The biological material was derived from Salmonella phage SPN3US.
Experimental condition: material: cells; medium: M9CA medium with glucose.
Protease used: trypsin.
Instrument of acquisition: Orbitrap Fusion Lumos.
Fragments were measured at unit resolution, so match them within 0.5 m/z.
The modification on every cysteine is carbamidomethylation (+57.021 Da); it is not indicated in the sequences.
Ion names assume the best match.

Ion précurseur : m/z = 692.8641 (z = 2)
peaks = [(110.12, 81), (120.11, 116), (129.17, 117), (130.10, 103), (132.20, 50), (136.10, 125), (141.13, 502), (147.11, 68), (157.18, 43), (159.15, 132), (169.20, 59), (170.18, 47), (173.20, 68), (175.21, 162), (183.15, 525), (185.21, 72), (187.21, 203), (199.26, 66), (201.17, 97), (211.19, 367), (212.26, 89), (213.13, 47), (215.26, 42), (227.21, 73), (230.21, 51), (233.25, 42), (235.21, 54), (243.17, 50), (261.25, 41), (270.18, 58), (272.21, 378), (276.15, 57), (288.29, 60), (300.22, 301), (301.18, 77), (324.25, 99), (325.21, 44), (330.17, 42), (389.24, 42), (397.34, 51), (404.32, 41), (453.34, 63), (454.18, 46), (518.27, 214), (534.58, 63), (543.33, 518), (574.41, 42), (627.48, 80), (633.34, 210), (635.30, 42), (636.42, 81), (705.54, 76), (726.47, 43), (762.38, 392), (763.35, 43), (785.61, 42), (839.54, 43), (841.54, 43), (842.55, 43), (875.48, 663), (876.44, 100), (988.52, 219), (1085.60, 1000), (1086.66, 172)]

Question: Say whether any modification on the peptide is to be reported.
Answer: None.

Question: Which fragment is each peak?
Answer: y1 = 175.21, y3 = 404.32, y4 = 518.27, y5 = 633.34, y6 = 762.38, y7 = 875.48, y8 = 988.52, y9 = 1085.60, y9++ = 543.33, y10++ = 636.42, b2 = 300.22, b3 = 397.34, y1-H2O = 157.18, a2 = 272.21, a7 = 839.54, W immonium = 159.15, y6 iso1 = 763.35, y7 iso1 = 876.44, y9 iso1 = 1086.66

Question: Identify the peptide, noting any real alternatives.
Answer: IWPLLEDNTQR (prob. 99%)

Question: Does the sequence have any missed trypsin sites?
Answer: Count: 0.